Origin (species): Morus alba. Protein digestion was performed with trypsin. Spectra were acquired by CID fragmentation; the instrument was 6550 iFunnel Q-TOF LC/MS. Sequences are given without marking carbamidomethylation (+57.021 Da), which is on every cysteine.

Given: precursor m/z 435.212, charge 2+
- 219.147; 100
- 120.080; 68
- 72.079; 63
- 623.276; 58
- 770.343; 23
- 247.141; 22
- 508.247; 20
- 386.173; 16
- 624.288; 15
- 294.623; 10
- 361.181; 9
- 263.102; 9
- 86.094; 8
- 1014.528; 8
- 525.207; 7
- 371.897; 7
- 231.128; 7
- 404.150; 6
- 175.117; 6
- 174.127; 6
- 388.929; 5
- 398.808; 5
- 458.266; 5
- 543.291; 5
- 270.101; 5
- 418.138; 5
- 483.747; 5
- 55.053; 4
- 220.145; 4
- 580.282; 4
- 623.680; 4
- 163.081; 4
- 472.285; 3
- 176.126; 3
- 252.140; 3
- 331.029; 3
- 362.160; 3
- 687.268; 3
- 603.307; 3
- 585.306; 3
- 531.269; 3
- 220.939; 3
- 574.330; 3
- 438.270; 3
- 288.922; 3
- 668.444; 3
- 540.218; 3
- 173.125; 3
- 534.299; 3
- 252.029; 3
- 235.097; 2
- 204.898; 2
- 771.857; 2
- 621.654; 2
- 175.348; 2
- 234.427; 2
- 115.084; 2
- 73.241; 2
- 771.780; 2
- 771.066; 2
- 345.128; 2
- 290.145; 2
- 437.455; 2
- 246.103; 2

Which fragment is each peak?
72.079 [imm(V)], 120.080 [imm(F)], 175.117 [y1], 219.147 [a2], 247.141 [b2], 263.102 [internal-FD], 290.145 [y2], 361.181 [y3], 508.247 [y4], 580.282 [b5], 623.276 [y5], 770.343 [y6]

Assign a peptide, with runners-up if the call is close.
VFDFADR, high, 99%

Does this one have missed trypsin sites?
The peptide contains none.